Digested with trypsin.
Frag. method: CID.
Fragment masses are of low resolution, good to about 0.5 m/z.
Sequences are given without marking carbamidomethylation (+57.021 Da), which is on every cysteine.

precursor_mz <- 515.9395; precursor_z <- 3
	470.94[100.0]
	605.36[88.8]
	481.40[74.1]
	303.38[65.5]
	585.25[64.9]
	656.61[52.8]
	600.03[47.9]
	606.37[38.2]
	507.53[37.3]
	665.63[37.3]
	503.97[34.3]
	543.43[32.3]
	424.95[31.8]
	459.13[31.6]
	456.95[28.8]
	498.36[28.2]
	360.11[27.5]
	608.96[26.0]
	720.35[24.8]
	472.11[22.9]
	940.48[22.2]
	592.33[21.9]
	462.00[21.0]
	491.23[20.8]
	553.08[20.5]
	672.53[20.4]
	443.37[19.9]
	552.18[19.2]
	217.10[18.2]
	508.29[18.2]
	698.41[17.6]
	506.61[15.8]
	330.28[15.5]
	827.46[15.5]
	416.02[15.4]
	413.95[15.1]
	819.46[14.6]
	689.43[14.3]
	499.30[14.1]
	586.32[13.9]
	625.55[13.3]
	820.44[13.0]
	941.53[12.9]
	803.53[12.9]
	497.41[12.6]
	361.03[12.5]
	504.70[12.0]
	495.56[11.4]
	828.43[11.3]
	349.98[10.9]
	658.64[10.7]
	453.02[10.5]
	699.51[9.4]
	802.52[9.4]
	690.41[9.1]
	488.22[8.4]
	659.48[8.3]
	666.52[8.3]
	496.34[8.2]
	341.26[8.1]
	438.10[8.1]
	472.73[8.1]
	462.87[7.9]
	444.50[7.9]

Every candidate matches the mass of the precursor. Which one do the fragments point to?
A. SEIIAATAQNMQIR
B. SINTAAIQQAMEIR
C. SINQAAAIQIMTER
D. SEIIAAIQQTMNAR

Candidate D, SEIIAAIQQTMNAR. Matches among the b and y ions: 9 for A, 2 for B, 5 for C and 15 for D.

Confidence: 99%
Fragment ions: y8++ = 481.40 | b6+ = 585.25 | y12++ = 665.63 | y7++ = 424.95 | y3+ = 360.11 | y11++ = 608.96 | y6+ = 720.35 | y5+ = 592.33 | y4+ = 491.23 | y10++ = 552.18 | b2+ = 217.10 | b7+ = 698.41 | b8++ = 413.95 | b6+ isotope = 586.32 | b7++ = 349.98 | b7+ isotope = 699.51